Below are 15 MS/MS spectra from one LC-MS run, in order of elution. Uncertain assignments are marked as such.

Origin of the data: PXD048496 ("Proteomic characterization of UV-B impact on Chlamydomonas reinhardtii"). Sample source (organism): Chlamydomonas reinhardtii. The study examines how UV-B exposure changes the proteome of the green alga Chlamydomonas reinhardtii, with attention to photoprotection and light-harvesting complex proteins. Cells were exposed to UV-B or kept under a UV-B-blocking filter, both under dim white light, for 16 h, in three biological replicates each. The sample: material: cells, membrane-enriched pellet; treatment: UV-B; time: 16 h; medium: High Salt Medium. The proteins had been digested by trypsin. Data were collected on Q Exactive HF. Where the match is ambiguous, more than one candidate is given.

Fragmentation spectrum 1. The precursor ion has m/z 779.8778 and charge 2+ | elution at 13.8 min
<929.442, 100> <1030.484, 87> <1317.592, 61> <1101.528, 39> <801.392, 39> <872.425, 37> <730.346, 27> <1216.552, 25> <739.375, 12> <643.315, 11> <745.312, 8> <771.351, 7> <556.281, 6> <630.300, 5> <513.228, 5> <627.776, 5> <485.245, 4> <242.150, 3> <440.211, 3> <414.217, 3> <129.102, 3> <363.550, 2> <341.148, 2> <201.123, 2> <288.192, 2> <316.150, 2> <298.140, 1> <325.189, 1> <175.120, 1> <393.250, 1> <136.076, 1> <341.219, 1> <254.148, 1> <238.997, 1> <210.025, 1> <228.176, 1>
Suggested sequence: AAVTDATGAASSAAAD[Dehydrated]AR
Confidence: probable
Mods: dehydration on D16
Chemical formula: C62H103N21O26
Precursor error: +1.8 ppm
Marked peaks:
y1	175.120
internal VT	201.123
b3	242.150
internal VTD-H2O	298.140
internal VTD	316.150
b4-H2O	325.189
y4	414.217
b5-H2O	440.211
y5	485.245
y6	556.281
b7	630.300
y7	643.315
y8	730.346
p-NH3 2+	771.351
y9	801.392
y10	872.425
y11	929.442
y12	1030.484
y13	1101.528
y14	1216.552
y15	1317.592

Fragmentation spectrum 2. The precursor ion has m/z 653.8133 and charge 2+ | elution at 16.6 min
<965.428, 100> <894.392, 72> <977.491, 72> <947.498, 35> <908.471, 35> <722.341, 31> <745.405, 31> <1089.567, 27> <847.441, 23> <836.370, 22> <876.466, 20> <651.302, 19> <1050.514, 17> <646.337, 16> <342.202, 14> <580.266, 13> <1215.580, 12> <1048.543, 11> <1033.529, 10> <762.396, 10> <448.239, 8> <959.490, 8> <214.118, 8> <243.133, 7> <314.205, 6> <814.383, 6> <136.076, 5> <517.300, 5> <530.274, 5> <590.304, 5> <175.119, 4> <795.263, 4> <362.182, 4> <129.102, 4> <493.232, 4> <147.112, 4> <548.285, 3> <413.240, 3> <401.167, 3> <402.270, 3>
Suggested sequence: [Formyl]-TLVAGDAASSGSSR
Confidence: probable
Mods: formylation on the N-terminus
Chemical formula: C51H87N17O23
Precursor error: -3.1 ppm
Marked peaks:
y1	175.119
b2	243.133
a3	314.205
b3	342.202
b4	413.240
y5	493.232
y6	580.266
y7	651.302
y8	722.341
b9	814.383
y10	894.392
y11	965.428

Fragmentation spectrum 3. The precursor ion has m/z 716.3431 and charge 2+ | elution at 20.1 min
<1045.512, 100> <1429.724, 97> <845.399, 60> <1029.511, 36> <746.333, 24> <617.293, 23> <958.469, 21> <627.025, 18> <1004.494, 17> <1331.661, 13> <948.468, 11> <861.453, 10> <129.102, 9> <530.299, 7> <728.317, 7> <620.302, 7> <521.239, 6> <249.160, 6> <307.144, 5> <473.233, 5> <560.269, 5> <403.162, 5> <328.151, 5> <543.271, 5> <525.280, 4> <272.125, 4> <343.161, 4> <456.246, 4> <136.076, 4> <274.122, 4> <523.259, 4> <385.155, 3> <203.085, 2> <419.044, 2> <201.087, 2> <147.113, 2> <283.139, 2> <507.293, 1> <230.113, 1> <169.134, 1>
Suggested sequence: MAAEAIVEGSAN[Ammonia-loss]GTK
Confidence: likely
Marked peaks:
y1-H2O	129.102
y1	147.113
b2	203.085
internal AAE	272.125
b3	274.122
internal AAEA	343.161
b4-H2O	385.155
b4	403.162
y5	473.233
y6	560.269
y7	617.293
y8-H2O	728.317
y8	746.333
y9	845.399
y10	958.469
y11	1029.511

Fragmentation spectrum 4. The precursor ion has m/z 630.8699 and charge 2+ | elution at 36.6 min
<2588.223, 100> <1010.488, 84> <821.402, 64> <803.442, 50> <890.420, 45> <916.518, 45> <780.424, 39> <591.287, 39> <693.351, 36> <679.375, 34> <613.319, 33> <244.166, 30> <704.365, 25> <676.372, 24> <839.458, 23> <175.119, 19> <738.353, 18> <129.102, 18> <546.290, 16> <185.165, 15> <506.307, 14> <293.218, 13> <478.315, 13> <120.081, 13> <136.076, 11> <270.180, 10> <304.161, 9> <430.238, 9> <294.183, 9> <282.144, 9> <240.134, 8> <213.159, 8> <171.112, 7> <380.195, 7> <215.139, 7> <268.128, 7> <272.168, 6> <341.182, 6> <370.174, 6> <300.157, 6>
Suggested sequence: GIT[Formyl]GPHIVITPK
Confidence: possible
Alternative assignments: [Formyl]-GITGPHIVITPK, unlikely
Same sequence; the site is what is uncertain.
Marked peaks for the first candidate:
y1-H2O	129.102
b2	171.112
y2	244.166
b3-H2O	282.144
b3	300.157
b6	591.287
a7	676.372
b7	704.365
b8	803.442
b9	916.518

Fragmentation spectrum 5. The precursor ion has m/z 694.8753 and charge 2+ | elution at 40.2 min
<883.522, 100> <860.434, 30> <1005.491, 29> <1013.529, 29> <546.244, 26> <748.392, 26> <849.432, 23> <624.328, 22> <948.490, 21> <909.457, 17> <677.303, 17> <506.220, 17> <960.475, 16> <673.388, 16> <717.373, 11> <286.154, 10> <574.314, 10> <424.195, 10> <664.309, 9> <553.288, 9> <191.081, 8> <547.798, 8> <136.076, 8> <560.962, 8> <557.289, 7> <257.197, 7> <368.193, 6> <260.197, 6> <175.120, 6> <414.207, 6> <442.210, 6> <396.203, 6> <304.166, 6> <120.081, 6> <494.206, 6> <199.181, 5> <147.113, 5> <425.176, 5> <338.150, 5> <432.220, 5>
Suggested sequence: [Formyl]-KFSDPIVQADIK
Confidence: likely
Alternative assignments: K[Formyl]FSDPIVQADIK, unlikely
Same sequence; the site is what is uncertain.
Marked peaks for the first candidate:
imm. F	120.081
y1	147.113
y2	260.197
b2-H2O	286.154
b2	304.166
b4	506.220
y5-NH3	557.289
y5	574.314
y6	673.388
y8	883.522

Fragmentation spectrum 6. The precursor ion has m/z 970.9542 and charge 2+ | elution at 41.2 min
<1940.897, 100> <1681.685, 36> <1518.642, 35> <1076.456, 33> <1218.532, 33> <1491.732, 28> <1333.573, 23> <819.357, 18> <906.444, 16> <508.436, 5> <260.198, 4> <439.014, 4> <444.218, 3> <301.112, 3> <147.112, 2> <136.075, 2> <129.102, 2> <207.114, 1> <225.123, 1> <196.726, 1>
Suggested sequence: [Formyl]-SAEFRAEQEAADNAYLK
Confidence: unlikely
Marked peaks:
y1-H2O	129.102
imm. Y	136.075
y1	147.112
y2	260.198
internal ADN	301.112
b7	819.357
b9	1076.456
b11	1218.532
b12	1333.573
b14	1518.642
b15	1681.685
p	1940.897

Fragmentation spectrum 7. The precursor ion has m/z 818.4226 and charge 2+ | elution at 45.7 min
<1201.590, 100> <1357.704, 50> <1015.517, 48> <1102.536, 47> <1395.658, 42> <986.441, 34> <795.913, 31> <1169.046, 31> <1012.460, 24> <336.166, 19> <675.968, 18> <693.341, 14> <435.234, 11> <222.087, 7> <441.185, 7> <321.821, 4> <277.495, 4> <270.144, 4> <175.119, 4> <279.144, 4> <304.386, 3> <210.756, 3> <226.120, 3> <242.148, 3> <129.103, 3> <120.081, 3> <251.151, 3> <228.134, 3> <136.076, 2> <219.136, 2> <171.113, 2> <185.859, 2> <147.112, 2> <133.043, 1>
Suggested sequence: [Formyl]-LHGVVSPETVDEVAR
Confidence: possible
Marked peaks:
internal VA	171.113
y1	175.119
a2	251.151
b2	279.144
b3	336.166
b4	435.234
y10	1102.536
y13	1357.704

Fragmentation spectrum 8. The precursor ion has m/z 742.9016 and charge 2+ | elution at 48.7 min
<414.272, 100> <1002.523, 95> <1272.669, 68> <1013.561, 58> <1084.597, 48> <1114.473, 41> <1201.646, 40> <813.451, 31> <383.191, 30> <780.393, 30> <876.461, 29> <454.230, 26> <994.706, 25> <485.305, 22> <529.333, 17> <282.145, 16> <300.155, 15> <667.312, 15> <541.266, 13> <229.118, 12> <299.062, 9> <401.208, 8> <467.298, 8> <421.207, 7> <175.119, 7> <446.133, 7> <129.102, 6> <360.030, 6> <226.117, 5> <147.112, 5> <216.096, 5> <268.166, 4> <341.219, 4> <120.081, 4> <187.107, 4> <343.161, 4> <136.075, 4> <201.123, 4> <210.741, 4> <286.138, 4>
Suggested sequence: [Formyl]-VTATASINDVAPGIK
Confidence: probable
Mods: formylation on the N-terminus
Chemical formula: C64H109N17O23
Precursor error: +0.3 ppm
Marked peaks:
y1-H2O	129.102
y1	147.112
a2	201.123
internal APG	226.117
b2	229.118
internal VAP	268.166
b3-H2O	282.145
internal DVA	286.138
b3	300.155
internal IND	343.161
b4-H2O	383.191
b4	401.208
y4	414.272
b5-H2O	454.230
y5	485.305
b6-H2O	541.266
y8	813.451
y10	1013.561
y11	1084.597

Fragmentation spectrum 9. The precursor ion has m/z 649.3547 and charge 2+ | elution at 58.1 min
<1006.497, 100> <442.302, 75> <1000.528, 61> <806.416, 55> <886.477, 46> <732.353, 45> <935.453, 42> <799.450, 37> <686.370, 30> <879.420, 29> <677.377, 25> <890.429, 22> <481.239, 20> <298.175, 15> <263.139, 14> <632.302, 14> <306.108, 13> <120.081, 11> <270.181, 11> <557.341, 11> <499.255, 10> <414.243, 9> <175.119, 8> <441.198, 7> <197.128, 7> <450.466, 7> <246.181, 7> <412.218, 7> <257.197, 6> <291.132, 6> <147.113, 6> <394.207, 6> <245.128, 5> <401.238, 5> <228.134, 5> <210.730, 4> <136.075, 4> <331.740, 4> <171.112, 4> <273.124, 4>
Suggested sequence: [Formyl]-VGLNSIEDPVVK
Confidence: probable
Mods: formylation on the N-terminus
Chemical formula: C57H96N14O20
Precursor error: +1.8 ppm
Marked peaks:
y1	147.113
internal GL	171.112
internal PV	197.128
internal LN	228.134
y2	246.181
a3	270.181
b3	298.175
b4-H2O	394.207
b4	412.218
internal EDPV	441.198
y4	442.302
b5-H2O	481.239
b5	499.255
y6	686.370
y7	799.450
b9-H2O	935.453
y9	1000.528

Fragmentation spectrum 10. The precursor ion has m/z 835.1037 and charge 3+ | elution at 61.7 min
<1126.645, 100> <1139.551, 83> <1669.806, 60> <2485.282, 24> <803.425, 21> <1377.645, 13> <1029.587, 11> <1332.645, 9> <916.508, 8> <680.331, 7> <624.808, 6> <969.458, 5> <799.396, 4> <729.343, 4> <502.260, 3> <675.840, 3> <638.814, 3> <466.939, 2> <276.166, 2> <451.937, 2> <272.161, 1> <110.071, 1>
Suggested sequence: [Formyl]-FSNPRPSPIDHTPLLSTLPETR
Confidence: unlikely
Marked peaks:
imm. H	110.071
y2	276.166
y4	502.260
b11 2+	638.814
b12-H2O 2+	680.331
b13-NH3 2+	729.343
y7	803.425
y8	916.508
y9	1029.587
y10	1126.645
b10	1139.551
b12	1377.645

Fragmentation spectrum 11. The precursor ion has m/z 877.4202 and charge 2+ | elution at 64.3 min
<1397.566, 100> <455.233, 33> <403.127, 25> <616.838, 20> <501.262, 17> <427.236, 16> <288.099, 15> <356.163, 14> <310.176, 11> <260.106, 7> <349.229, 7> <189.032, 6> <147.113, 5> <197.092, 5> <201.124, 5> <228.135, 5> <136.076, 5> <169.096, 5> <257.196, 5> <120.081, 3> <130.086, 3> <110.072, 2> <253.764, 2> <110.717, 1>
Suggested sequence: [Formyl]-C[Carbamidomethyl]VDAADDEIFKLTTK
Confidence: possible
Marked peaks:
imm. F	120.081
y1-NH3	130.086
y1	147.113
b1	189.032
a2	260.106
b2	288.099
b3	403.127

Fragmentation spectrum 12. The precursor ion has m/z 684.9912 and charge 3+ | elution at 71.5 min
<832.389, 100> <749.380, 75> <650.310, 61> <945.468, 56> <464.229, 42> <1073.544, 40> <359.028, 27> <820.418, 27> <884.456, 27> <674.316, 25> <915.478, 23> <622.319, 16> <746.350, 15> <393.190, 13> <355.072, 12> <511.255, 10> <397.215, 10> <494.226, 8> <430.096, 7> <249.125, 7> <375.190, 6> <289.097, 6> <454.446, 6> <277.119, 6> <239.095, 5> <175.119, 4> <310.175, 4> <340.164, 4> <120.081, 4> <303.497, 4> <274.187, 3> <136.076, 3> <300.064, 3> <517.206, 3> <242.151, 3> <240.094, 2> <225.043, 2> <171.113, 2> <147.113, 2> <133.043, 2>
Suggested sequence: [Formyl]-VHGAAWVAC[Carbamidomethyl]GALSAYNSYK
Confidence: probable
Mods: formylation on the N-terminus and carbamidomethylation on C9
Chemical formula: C92H133N25O27S
Precursor error: -0.3 ppm
Marked peaks:
imm. C(cam)	133.043
imm. Y	136.076
y1	147.113
internal VA	171.113
internal GAL	242.151
internal AC[Carbamidomethyl]G	289.097
y2	310.175
b7 2+	375.190
b4	393.190
y3	397.215
b5	464.229
y4-NH3	494.226
y4	511.255
a6	622.319
b6	650.310
y5	674.316
b7	749.380
b8	820.418
y7	832.389
y8	945.468
y10	1073.544

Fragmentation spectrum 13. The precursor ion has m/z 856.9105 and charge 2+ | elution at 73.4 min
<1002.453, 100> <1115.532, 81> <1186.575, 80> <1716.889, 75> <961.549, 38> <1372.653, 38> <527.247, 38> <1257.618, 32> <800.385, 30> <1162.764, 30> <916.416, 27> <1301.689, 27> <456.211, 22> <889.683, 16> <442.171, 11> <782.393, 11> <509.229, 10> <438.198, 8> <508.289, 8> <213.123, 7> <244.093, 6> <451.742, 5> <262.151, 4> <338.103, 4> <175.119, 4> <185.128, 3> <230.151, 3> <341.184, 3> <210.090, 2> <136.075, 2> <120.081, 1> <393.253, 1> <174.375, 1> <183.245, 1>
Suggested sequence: [Formyl]-ALQDAALSDEYFVSR
Confidence: likely
Marked peaks:
imm. F	120.081
imm. Y	136.075
y1	175.119
a2	185.128
b2	213.123
internal QD	244.093
y2	262.151
b3	341.184
b4-H2O	438.198
b4	456.211
y4	508.289
b5-H2O	509.229
b5	527.247
y6-H2O	782.393
y6	800.385
y8	1002.453
y9	1115.532
y10	1186.575
y11	1257.618
y12	1372.653

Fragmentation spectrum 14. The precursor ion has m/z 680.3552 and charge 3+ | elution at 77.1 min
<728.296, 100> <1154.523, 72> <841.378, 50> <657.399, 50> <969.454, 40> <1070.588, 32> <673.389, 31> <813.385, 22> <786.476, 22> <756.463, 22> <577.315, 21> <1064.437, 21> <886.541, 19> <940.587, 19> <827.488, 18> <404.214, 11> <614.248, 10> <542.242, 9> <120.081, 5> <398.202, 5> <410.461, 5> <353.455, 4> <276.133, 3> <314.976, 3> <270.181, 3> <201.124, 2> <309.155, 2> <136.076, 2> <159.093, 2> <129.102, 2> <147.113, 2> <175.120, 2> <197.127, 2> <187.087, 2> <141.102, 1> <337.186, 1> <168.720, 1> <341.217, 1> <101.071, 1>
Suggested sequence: [Formyl]-RQEGDNIQNAVLGVIAEGK
Confidence: probable
Mods: formylation on the N-terminus
Chemical formula: C85H143N27O31
Precursor error: -0.3 ppm
Marked peaks:
imm. Q	101.071
y1-H2O	129.102
y1	147.113
internal VLG	270.181
internal AVLG	341.217
y4	404.214
b9 2+	542.242
b5	614.248
y7	673.389
b6	728.296
y8	786.476
a7	813.385
b7	841.378
b8	969.454
b10	1154.523

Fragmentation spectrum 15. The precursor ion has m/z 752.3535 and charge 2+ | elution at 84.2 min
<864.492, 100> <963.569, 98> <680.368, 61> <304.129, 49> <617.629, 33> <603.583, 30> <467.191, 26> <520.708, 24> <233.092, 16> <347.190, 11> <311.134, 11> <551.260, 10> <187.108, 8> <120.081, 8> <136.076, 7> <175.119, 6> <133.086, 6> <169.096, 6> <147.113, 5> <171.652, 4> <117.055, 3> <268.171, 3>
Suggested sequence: [Formyl]-GFAYIEFDSVEAK
Confidence: possible
Marked peaks:
imm. F	120.081
imm. Y	136.076
y1	147.113
b2	233.092
b3	304.129
y3	347.190
b4	467.191